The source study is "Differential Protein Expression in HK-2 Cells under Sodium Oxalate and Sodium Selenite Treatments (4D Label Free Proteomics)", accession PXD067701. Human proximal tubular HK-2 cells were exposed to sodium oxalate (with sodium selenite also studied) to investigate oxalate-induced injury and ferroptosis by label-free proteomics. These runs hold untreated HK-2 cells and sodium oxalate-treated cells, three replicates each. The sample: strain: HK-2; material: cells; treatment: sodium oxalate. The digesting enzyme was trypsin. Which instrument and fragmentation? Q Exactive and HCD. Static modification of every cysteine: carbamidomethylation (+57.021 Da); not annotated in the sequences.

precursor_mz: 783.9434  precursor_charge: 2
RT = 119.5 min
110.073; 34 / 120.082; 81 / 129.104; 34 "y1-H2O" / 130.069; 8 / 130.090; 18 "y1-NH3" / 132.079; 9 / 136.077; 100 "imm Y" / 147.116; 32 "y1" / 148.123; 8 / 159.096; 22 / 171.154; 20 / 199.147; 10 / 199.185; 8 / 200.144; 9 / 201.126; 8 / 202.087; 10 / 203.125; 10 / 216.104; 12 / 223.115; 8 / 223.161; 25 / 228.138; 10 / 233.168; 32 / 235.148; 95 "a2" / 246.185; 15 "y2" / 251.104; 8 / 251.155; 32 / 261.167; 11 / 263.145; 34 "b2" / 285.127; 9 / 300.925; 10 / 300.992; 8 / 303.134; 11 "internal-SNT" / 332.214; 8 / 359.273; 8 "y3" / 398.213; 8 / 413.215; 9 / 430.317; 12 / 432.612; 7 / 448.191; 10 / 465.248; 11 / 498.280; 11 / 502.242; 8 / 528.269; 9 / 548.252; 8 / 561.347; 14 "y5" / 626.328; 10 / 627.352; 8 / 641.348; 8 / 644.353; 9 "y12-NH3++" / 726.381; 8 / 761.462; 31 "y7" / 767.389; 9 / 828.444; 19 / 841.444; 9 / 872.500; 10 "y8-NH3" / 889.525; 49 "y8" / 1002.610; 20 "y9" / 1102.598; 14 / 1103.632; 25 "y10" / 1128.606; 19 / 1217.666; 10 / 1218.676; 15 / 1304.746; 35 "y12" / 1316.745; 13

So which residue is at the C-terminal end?
Lysine, symbol K.

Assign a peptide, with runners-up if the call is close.
VYSNTIQSIMAIVK, 0.99

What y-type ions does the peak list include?
y1, y2, y3, y5, y7, y8, y9, y10 and y12.

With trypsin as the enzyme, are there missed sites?
Missed cleavages: none.